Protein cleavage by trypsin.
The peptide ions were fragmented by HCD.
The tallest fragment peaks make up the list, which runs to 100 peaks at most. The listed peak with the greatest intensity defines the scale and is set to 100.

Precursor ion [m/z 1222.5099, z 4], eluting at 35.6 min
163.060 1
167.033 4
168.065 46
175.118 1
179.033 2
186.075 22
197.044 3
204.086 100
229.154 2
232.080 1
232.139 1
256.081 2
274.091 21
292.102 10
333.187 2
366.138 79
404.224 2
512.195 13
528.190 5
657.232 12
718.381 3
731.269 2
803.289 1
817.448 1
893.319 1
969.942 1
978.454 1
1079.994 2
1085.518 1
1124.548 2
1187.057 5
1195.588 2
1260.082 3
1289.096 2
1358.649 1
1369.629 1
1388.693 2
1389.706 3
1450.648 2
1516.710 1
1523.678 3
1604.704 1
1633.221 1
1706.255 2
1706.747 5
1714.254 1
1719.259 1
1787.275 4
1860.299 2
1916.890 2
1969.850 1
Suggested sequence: ITPNNN[Glycan:HexNAc5Hex6Fuc1NeuAc2]GTYAC[Carbamidomethyl]FVSNLATGR via the M+1 peak
Reliability: 0.90
Modified residues: an N-glycan of composition HexNAc5Hex6Fuc1NeuAc2 on N6 and carbamidomethylation on C11; Monoisotopic mass: 4884.9899 Da; Bonds covered: 11 of 19; Residues whose order the peaks leave open: I1-T2, P3-N6, G7-T8, C11-F12, S14-L16
Explained peaks: 175.12: y1; 232.14: y2; 333.19: y3; 404.22: y4; 718.38: y7; 817.45: y8; 1124.55: y10; 1195.59: y11; 1358.65: y12; 1516.71: y14; 978.45: y18^2+; 969.94: y18-17^2+; 168.07: oxonium HexNAc-2H2O; 186.08: oxonium HexNAc-H2O; 204.09: oxonium HexNAc; 274.09: oxonium NeuAc-H2O; 292.10: oxonium NeuAc; 366.14: oxonium HexHexNAc; 512.20: oxonium HexHexNAcFuc; 528.19: oxonium Hex2HexNAc; 657.23: oxonium HexHexNAcNeuAc; 1085.52: Y0^2+; 1187.06: Y1^2+; 1260.08: Y1+Fuc^2+; 1369.63: Y3^2+; 1450.65: Y4^2+